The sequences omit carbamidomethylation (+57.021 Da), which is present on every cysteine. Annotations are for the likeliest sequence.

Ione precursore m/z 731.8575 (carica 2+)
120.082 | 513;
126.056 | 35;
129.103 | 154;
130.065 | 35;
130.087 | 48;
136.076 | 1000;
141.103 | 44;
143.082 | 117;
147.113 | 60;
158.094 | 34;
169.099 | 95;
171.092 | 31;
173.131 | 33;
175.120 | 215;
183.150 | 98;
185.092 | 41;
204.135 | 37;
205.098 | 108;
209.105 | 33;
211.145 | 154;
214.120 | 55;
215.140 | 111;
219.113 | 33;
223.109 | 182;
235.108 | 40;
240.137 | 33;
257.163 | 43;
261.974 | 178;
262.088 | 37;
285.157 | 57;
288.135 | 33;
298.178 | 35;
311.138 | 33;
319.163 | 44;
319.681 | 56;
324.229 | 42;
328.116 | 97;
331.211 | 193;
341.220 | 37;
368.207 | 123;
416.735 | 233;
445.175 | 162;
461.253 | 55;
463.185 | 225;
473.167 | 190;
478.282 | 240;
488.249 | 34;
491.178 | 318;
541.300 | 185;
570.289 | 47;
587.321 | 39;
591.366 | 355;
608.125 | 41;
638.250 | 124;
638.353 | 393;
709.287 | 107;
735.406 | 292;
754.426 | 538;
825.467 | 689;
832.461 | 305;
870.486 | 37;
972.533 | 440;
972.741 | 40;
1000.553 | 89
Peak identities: y1+ +R (175.120), y3+ +GV (331.211), y4+ +F (478.282), y5+ +L (591.366), y6+ +Y (754.426), y7+ +A (825.467), y8+ +F (972.533), b3+ +[Gln->pyro-Glu]-QES (328.116), b4+ +Y (491.178), b5+ +F (638.250), b6+ +A (709.287), y1-NH3+ (158.094), y2-NH3+ (257.163), y4-NH3+ (461.253), b4-H2O+ (473.167), a4+ (463.185), internal FG (205.098), internal FA (219.113), internal AY (235.108), immonium F (120.082), immonium Y (136.076)
Interpretation: [Gln->pyro-Glu]-QESYFAYLFGVR [99%]
Calculated monoisotopic mass: 1461.6929 Da
Precursor mass error: +5.2 ppm
Matched intensity: 58%
Bonds covered: 8 of 11
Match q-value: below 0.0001
Precursor neutral mass: 1461.700 Da
Residues the ladder does not order: Q1-S3, G10-V11

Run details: Source species: Arabidopsis thaliana. The sample: strain: Col-0; genotype: wild type; material: seedlings (cotyledons); treatment: lincomycin; time: 6 days after sowing; extract: soluble protein fraction. The proteins were cleaved with trypsin. MS/MS acquired on Q Exactive.